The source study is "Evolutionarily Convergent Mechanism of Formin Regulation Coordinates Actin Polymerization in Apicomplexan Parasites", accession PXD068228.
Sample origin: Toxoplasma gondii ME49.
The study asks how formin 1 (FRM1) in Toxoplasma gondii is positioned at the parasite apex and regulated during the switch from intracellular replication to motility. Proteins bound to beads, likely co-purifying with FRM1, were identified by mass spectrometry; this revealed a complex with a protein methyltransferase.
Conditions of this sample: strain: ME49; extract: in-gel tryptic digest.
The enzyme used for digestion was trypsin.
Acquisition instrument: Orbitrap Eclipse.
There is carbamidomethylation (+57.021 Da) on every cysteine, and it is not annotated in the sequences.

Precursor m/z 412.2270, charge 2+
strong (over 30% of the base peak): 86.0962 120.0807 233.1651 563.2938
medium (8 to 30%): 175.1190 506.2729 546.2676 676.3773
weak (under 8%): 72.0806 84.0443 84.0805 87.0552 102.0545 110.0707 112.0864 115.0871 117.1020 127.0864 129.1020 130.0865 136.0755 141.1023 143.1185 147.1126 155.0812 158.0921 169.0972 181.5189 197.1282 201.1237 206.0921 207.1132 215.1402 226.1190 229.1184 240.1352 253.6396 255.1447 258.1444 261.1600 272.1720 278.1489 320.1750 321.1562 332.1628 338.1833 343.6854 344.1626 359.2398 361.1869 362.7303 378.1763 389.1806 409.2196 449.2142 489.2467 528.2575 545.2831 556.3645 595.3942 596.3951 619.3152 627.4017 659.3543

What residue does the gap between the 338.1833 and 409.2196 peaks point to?
The peaks are 71.0363 apart, matching alanine (A) with residue mass 71.0371.

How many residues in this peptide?
The peptide is 7 residues long.

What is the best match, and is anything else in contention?
FLGPAYR, probability 99%

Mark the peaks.
mz,ion
86.0962,immonium L/I
112.0864,immonium R-NH3
120.0807,immonium F
127.0864,int GP-CO
136.0755,immonium Y
141.1023,int PA-CO
155.0812,int GP
158.0921,y1-NH3+
169.0972,int PA
175.1190,y1+
226.1190,int GPA
233.1651,a2+
253.6396,y4++
261.1600,b2+
321.1562,y2-NH3+
332.1628,int PAY
338.1833,y2+
389.1806,int GPAY
409.2196,y3+
489.2467,y4-NH3+
506.2729,y4+
546.2676,y5-NH3+
563.2938,y5+
659.3543,y6-NH3+
676.3773,y6+